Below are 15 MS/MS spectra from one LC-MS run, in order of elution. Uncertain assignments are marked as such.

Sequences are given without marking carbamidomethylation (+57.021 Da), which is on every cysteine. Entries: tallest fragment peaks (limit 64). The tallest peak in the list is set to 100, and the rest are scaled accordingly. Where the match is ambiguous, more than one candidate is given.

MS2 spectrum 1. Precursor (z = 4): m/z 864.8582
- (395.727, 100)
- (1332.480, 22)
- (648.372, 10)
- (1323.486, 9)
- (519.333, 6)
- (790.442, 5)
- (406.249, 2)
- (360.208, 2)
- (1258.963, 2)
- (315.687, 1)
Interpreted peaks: -
Call: unidentified

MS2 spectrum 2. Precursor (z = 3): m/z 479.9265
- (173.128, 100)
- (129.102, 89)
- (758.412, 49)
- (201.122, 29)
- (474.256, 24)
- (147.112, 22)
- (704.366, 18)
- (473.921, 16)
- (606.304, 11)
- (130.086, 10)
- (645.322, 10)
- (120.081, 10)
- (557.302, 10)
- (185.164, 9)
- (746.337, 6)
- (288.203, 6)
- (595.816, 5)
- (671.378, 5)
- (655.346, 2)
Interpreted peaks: -
Call: none found

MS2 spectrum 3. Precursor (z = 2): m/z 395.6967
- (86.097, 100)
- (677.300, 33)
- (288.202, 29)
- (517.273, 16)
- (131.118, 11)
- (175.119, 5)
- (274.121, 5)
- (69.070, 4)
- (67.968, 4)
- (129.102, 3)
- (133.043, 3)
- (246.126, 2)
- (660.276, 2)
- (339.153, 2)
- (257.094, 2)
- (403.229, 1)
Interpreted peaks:
175.119	y1 +R
288.202	y2 +I
517.273	y5 +DGG
274.121	b2 +SW
246.126	a2
86.097	imm L/I
Call: SWDGGIR
Match confidence: doubtful, 35%
Alternatives: anything else (leaning, 65%)

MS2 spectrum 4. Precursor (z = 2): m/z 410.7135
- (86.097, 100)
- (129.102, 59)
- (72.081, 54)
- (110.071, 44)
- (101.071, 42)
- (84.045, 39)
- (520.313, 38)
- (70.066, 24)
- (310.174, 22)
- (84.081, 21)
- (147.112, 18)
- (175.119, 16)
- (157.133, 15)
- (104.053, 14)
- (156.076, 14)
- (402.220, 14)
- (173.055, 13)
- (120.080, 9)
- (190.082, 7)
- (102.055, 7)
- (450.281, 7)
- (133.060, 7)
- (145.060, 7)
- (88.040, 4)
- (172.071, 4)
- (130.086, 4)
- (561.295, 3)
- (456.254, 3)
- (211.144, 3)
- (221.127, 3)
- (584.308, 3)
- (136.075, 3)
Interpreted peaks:
147.112	y1 +K
310.174	y2 +Y
520.313	y4 +PL
173.055	b2 +DG
129.102	y1-H2O
130.086	y1-NH3
88.040	a1
145.060	a2
70.066	imm P
84.045	imm Q-NH3
84.081	imm K-NH3
86.097	imm L/I
101.071	imm Q
136.075	imm Y
Call: DGQPLYK
Match confidence: leaning, 75%
Alternatives: anything else (doubtful, 25%)

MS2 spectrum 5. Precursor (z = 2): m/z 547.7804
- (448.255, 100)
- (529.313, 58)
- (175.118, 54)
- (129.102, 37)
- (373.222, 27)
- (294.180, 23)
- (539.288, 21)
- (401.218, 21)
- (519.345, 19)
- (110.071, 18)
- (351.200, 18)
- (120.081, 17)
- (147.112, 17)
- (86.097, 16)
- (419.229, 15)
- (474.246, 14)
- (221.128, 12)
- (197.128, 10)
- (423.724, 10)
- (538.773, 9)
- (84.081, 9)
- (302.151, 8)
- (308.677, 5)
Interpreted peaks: -
Call: not identified

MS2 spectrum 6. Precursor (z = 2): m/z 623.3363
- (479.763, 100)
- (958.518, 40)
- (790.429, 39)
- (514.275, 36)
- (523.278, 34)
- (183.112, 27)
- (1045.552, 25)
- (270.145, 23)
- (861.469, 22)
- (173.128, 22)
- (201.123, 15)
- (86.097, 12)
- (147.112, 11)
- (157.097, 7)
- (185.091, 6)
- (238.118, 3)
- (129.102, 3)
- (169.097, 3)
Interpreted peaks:
147.112	y1 +K
790.429	y8
861.469	y9 +A
958.518	y10 +P
479.763	y10++
1045.552	y11 +S
523.278	y11++
201.123	b2 +VT
129.102	y1-H2O
514.275	y11-H2O++
183.112	b2-H2O
270.145	b3-H2O
173.128	a2
157.097	SP-CO internal
169.097	PA internal
185.091	SP internal
86.097	imm L/I
Call: VTSPAGTTEAAIK
Match confidence: fairly confident, 90%
From protein: Pyrroline-5-carboxylate reductase (proI, Q88CT5)
Protein's organism: Pseudomonas putida

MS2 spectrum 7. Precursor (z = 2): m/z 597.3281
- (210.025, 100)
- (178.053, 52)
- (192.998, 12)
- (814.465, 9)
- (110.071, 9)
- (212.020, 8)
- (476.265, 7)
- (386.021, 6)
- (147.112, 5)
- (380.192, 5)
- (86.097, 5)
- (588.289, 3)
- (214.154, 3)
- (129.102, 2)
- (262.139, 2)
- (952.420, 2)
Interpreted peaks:
147.112	y1 +K
262.139	y2 +D
814.465	y7
476.265	y8++ +H
380.192	b3 +IEH
129.102	y1-H2O
86.097	imm L/I
110.071	imm H
Call: IEHPQTLIDK
Match confidence: fairly confident, 90%
From protein: FAD-dependent protein C-terminal domain-containing protein (PP_1134, Q88NS1)
Protein's organism: Pseudomonas putida

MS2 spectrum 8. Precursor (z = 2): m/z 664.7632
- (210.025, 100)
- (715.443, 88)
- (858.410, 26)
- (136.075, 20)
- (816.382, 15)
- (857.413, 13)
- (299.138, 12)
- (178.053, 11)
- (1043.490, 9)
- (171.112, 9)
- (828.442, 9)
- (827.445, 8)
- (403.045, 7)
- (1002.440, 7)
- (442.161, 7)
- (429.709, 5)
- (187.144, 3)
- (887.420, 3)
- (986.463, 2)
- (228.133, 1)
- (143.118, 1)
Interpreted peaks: -
Call: no peptide assigned

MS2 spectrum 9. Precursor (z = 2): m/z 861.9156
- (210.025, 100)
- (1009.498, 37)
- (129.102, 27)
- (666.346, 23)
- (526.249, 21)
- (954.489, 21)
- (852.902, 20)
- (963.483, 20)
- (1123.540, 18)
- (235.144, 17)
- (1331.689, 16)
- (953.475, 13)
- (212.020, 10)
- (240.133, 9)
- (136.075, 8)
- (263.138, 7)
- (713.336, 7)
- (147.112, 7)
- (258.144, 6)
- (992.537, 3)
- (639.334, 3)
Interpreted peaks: -
Call: unknown

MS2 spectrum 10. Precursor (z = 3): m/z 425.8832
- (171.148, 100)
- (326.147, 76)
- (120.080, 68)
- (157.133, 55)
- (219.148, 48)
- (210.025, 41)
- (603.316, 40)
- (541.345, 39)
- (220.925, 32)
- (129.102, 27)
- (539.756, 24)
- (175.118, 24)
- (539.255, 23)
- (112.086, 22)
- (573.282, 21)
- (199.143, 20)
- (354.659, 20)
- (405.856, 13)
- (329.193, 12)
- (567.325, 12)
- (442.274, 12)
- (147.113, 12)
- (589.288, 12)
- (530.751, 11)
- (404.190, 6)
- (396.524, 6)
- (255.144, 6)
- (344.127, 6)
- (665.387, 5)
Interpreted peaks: -
Call: no peptide assigned

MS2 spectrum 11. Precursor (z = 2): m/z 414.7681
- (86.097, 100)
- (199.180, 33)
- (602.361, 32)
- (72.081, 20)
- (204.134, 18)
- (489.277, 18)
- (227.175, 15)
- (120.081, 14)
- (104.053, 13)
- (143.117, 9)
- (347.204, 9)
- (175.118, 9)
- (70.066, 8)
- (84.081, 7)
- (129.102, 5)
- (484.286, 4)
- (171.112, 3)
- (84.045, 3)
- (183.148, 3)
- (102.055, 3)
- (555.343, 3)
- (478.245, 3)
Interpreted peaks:
175.118	y1 +R
489.277	y5
602.361	y6 +I
227.175	b2 +LI
555.343	b6
199.180	a2
72.081	imm V
86.097	imm L/I
Call: LIITGGVR
Match confidence: tentative, 40%
Alternatives: LLLVTNR (doubtful, 15%); LLLGSLGR (doubtful, 10%); anything else (doubtful, 35%)

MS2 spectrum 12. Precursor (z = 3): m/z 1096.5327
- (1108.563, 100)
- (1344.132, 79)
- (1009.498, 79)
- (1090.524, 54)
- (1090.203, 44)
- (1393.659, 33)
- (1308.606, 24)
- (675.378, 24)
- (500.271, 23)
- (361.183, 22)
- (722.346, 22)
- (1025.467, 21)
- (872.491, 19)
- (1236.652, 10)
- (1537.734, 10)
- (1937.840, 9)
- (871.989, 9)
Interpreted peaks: -
Call: no confident match

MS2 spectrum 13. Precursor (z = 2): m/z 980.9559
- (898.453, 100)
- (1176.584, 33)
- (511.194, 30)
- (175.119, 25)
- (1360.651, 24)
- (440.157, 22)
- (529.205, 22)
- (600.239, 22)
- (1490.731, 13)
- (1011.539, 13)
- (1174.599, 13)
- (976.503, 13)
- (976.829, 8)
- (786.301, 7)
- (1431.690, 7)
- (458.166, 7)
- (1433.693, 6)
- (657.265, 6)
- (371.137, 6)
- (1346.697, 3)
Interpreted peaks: -
Call: no reliable match

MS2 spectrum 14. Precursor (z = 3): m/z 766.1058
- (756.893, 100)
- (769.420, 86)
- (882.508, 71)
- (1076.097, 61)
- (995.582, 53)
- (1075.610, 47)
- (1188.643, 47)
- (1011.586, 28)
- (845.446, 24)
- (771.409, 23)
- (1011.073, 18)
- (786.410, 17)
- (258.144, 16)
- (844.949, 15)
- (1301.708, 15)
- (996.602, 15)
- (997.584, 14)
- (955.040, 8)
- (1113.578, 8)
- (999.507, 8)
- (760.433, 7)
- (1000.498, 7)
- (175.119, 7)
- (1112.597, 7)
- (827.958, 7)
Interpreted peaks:
1188.643	y10
1301.708	y11 +I
769.420	b7
882.508	b8 +I
995.582	b9 +L
827.958	b14++
1011.073	b18++
1075.610	b19++ +E
258.144	y2-H2O
760.433	p-NH3+++
Call: RLLAEADILIENFRPGVLEK
Match confidence: fairly confident, 90%
From protein: CAIB/BAIF family protein (PP_1475, Q88MU3)
Protein's organism: Pseudomonas putida

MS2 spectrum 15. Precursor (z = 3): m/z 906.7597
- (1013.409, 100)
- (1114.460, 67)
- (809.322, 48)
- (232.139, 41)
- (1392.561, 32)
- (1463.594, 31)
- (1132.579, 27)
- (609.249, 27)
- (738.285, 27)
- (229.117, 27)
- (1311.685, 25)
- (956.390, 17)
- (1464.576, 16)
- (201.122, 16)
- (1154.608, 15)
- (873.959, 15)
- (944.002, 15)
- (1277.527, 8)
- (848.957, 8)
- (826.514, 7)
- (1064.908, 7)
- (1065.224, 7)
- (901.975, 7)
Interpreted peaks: -
Call: no reliable match

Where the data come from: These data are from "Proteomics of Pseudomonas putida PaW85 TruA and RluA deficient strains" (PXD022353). Species of origin: Pseudomonas putida KT2440. The sample: strain: PaW85 (KT2440 isogenic); material: whole cells; genotype: rluA deletion; medium: M9 glucose + casamino acids; time: mid-log phase. Proteins were subjected to digestion with trypsin. Instrument used: LTQ Orbitrap XL.